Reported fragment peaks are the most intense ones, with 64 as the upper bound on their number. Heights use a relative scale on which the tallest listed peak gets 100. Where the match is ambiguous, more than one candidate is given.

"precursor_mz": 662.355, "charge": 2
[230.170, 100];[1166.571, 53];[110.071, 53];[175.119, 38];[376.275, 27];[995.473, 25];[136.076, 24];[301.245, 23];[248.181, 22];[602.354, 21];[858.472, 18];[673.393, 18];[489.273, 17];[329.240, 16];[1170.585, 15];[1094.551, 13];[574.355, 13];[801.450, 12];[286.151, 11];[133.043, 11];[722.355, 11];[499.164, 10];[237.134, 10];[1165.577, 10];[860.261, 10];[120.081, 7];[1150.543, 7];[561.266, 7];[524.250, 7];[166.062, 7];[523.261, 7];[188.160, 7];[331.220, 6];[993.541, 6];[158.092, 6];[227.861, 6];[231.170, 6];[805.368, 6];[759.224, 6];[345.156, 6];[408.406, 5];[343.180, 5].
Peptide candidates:
#1 [TMT6plex]-VC[Carbamidomethyl]IAQGYQR | near certain, 99%
Backbone bonds with an ion: 7 of 8
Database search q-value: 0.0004
Protein: Testican-2 (SPOCK2, Q92563)
Residues: 100-108
Order taken from the database: Y7-Q8
Assignments:
* 133.043 = imm(C(cam))
* 136.076 = imm(Y)
* 158.092 = y1-NH3
* 175.119 = y1
* 230.170 = intact tag
* 286.151 = y2-NH3
* 301.245 = a1
* 329.240 = b1
* 489.273 = b2
* 523.261 = y4
* 574.355 = a3
* 602.354 = b3
* 673.393 = b4
* 722.355 = y6
* 801.450 = b5
* 858.472 = b6
* 995.473 = y8

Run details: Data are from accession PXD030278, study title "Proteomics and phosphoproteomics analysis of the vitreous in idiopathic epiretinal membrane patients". Sample from Homo sapiens. Vitreous lysed with protease and phosphatase inhibitors, acetone-precipitated, trypsin-digested, TMT-labelled, high-pH RP fractionated into 9 fractions, IMAC phosphopeptide enrichment; nanoLC-MS/MS on Orbitrap Exploris 480 with FAIMS, DDA HCD. Sample conditions: material: vitreous humor. The protease used was trypsin. Fragmentation was carried out by HCD, with Orbitrap Exploris 480 as the instrument.